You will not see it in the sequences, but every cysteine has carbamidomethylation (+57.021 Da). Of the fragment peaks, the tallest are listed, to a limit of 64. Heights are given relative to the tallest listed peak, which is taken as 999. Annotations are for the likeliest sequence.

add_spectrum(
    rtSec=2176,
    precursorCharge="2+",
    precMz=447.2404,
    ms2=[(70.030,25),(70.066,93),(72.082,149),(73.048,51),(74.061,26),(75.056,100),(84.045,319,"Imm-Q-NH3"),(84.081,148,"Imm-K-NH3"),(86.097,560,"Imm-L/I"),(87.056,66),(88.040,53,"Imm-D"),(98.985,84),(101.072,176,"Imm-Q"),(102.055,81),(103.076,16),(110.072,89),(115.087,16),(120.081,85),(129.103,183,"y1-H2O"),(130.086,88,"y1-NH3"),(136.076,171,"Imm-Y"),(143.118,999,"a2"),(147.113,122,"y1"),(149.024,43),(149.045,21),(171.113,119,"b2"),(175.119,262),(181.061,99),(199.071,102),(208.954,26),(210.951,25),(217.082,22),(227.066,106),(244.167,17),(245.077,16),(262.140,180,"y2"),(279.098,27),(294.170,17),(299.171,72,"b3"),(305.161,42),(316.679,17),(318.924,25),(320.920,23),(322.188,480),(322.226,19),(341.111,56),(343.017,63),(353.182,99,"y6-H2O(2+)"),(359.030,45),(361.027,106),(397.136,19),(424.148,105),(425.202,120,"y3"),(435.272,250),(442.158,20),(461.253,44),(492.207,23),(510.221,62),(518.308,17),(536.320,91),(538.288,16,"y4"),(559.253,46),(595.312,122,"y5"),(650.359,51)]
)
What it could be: {"GIQGLYDK": "99%"}
Modified residues: none
Molecular formula: C40H64N10O13
Precursor mass error: +0.9 ppm
Share of listed intensity explained: 52%
Bonds covered: 6 of 7
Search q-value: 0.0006
Residues the ladder does not order: G1-I2

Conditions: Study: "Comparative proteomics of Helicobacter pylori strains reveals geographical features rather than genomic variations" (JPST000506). The protein sample was treated with trypsin for digestion.